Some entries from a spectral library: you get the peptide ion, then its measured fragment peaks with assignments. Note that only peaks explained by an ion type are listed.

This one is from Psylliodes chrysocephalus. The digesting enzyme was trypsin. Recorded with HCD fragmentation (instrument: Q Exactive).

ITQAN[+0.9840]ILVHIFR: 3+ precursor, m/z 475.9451
101.07 | 27 Q immonium
110.07 | 15 H immonium
120.08 | 48 F immonium
175.12 | 36 y(1)
187.14 | 100 a(2)
197.13 | 55 b(2)-H2O
215.14 | 54 b(2)
278.15 | 22 y(4)-NH3 2+
286.67 | 22 y(4) 2+
300.16 | 20 internal AN[+0.9840]I
322.19 | 21 y(2)
392.74 | 16 y(6) 2+
416.18 | 14 internal TQAN[+0.9840]
435.27 | 28 y(3)
449.29 | 15 y(7) 2+
506.80 | 14 y(8) 2+
542.32 | 31 y(9) 2+
572.33 | 70 y(4)
597.84 | 64 y(10)-NH3 2+
656.87 | 13 y(11) 2+
671.40 | 56 y(5)
784.48 | 51 y(6)
897.56 | 21 y(7)
1012.59 | 24 y(8)
1083.62 | 34 y(9)
Match confidence: high

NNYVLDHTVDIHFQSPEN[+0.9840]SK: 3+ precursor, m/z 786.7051
212.07 | 19 b(2)-NH3
216.13 | 8 y(2)-H2O
229.09 | 67 b(2)
234.14 | 100 y(2)
251.15 | 15 internal IH
349.17 | 27 y(3)
375.13 | 11 b(3)-NH3
392.16 | 70 b(3)
429.16 | 11 internal SPEN[+0.9840]
491.22 | 16 b(4)
537.75 | 21 y(9) 2+
575.27 | 24 y(5)
594.29 | 37 y(10) 2+
662.30 | 18 y(6)
711.34 | 16 b(12) 2+
773.33 | 8 y(7)-NH3
781.03 | 23 prec-NH3 3+
790.36 | 11 y(7)
820.39 | 17 y(14) 2+
877.90 | 16 y(15) 2+
934.45 | 33 y(16) 2+
937.43 | 37 y(8)
974.96 | 8 y(17)-H2O 2+
983.98 | 24 y(17) 2+
1054.48 | 9 b(18)-NH3 2+
1062.99 | 19 b(18) 2+
1065.51 | 14 y(18) 2+
1074.49 | 10 y(9)
1154.51 | 9 b(10)-NH3
1171.54 | 37 b(10)
1284.62 | 16 b(11)
Match confidence: high